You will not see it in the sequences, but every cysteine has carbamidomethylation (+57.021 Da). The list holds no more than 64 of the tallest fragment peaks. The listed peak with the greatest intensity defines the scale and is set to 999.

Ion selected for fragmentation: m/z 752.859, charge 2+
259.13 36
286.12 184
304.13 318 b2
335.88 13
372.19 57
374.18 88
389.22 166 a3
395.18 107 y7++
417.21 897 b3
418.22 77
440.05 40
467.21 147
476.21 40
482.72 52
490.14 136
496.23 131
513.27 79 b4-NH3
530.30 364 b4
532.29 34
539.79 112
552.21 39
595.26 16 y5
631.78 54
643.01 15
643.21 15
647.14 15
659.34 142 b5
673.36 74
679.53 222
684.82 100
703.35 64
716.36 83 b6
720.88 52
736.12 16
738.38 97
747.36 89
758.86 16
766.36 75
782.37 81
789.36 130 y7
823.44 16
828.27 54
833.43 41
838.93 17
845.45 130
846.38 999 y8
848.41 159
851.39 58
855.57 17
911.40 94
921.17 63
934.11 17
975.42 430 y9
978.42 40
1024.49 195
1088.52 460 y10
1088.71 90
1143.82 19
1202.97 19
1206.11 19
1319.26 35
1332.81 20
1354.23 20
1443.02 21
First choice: [+27.9949]-FQILEGPPESM[+15.9949]GR
Conf.: good, 85%
Alternative assignments: anything else - speculative, 15%
Modified residues: formylation on the N-terminus and oxidation on M11 | Formula: C65H101N17O22S | Monoisotopic mass: 1503.7028 Da | Share of listed intensity explained: 56% | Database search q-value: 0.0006 | Protein's organism: Mus musculus | Residues whose order the peaks leave open: F1-Q2, E9-R13

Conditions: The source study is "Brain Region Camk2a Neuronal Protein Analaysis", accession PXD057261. The sample is from Mus musculus. The protease used was trypsin. Spectra from timsTOF Pro.